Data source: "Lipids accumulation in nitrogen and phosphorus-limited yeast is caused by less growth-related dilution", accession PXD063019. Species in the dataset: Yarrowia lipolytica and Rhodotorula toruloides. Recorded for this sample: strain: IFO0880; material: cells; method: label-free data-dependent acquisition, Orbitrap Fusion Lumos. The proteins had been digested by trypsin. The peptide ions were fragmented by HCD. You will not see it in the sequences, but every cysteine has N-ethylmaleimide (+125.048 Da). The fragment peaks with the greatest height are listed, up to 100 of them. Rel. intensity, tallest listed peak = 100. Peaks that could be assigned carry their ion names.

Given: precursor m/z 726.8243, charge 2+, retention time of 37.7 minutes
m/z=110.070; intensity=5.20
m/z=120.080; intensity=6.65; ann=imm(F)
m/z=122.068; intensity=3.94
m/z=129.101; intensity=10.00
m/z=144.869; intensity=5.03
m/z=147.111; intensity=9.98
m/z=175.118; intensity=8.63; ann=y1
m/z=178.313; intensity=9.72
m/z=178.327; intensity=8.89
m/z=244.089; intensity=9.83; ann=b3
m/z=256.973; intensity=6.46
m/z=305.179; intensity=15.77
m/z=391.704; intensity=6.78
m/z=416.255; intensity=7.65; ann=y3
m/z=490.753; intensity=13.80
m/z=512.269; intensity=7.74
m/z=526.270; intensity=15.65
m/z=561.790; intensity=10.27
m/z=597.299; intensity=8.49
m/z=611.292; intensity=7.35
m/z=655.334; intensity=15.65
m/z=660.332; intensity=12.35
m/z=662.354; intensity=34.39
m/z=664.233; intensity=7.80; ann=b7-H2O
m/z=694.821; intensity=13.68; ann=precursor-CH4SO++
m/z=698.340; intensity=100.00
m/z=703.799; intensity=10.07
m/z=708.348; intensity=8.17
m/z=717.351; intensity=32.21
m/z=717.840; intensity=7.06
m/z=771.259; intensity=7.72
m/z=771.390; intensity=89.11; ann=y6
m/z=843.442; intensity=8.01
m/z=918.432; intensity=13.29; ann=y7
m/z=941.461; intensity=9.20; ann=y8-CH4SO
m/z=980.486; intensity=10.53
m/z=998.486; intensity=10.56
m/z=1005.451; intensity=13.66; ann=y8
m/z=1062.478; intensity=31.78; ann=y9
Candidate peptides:
* GGEFGSM(ox)PEELQR - 99%
Monoisotopic mass: 1451.6351 Da
Error: -0.7 ppm
Bond coverage: 7 of 12
From protein: Uncharacterized protein (AAT19DRAFT_12807, A0A2T0ACQ0)
Protein's organism: Rhodotorula toruloides